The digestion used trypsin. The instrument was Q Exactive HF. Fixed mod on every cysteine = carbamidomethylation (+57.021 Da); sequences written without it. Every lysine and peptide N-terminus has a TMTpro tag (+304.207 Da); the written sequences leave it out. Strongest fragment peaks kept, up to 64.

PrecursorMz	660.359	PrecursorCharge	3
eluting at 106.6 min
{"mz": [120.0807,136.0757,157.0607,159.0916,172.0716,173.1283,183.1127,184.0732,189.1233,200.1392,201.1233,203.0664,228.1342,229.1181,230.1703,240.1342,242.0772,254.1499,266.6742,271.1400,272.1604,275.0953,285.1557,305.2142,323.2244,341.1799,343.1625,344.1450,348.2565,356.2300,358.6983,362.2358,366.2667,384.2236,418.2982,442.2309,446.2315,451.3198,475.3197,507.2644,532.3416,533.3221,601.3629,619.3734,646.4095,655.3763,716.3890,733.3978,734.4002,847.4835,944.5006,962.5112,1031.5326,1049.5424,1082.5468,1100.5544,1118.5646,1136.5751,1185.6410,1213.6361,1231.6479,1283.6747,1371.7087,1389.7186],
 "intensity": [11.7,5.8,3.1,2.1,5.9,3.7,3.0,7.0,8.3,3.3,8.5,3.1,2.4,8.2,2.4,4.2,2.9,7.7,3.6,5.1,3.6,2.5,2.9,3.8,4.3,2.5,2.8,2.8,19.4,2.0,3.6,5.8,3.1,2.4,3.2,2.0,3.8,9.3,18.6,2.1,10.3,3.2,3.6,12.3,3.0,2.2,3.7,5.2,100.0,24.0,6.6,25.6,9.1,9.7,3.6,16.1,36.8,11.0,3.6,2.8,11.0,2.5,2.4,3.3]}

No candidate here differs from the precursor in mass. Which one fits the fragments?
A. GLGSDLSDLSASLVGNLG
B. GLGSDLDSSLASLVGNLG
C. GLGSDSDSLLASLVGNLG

The answer is B. Tally of matched b and y ions: 8 for A, 10 for B and 7 for C.

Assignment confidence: 99%
Labelled peaks: internal-GN = 172.0716 | internal-SL-CO = 173.1283 | internal-SL-H2O = 183.1127 | y2 = 189.1233 | internal-NL-CO = 200.1392 | internal-SL = 201.1233 | internal-SD = 203.0664 | internal-NL = 228.1342 | internal-DL = 229.1181 | internal-SLA-H2O = 254.1499 | internal-VGN = 271.1400 | internal-SLA = 272.1604 | y3-H2O = 285.1557 | tag ion = 305.2142 | y4-NH3 = 343.1625 | internal-DLD = 344.1450 | b1 = 362.2358 | internal-LVGN = 384.2236 | y5-NH3 = 442.2309 | b2 = 475.3197 | b3 = 532.3416 | b4-H2O = 601.3629 | b4 = 619.3734 | b5-H2O = 716.3890 | b5 = 734.4002 | b6 = 847.4835 | b7-H2O = 944.5006 | b7 = 962.5112 | b8-H2O = 1031.5326 | b8 = 1049.5424 | b9-H2O = 1118.5646 | b9 = 1136.5751 | b10-H2O = 1231.6479 | b12-H2O = 1389.7186